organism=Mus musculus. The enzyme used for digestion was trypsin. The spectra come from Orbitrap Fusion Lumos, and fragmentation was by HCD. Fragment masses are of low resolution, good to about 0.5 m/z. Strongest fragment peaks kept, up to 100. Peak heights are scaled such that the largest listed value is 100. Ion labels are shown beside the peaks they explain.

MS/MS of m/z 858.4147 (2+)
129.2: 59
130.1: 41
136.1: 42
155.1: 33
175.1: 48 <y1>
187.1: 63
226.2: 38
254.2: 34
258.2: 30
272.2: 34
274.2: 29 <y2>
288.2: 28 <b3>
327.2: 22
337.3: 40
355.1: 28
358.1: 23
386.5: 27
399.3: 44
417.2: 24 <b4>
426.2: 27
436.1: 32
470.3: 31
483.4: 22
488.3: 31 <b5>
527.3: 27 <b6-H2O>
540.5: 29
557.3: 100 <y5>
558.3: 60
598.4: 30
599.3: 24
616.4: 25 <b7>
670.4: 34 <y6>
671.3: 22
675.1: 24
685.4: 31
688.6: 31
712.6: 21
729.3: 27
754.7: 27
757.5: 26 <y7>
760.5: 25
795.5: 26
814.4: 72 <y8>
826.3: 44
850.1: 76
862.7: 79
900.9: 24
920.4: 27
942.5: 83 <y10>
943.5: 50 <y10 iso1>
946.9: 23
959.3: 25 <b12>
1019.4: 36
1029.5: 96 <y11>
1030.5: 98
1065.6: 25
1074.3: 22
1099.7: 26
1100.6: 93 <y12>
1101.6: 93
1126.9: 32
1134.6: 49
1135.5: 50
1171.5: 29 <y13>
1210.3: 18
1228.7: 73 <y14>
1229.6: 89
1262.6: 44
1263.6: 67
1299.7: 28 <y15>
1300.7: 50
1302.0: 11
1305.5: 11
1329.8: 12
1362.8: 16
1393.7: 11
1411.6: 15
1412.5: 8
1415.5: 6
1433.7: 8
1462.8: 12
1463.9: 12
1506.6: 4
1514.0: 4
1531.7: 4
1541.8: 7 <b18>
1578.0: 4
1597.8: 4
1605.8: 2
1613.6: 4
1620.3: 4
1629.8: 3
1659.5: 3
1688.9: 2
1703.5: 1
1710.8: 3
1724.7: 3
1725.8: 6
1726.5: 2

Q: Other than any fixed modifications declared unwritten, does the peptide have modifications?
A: No modification to report.

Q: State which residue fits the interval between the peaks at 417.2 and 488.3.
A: The match is alanine (A): gap 71.1, residue mass 71.0.

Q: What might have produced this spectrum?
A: ETGEAGAASGAGSLPGEVR (confidence 99%)

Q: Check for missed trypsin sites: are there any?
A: No missed sites.

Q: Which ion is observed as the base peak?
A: The identity of the m/z 557.3 peak is y5: the last 5 residues (PGEVR), charge 1+.

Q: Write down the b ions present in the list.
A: b3, b4, b5, b7, b12 and b18.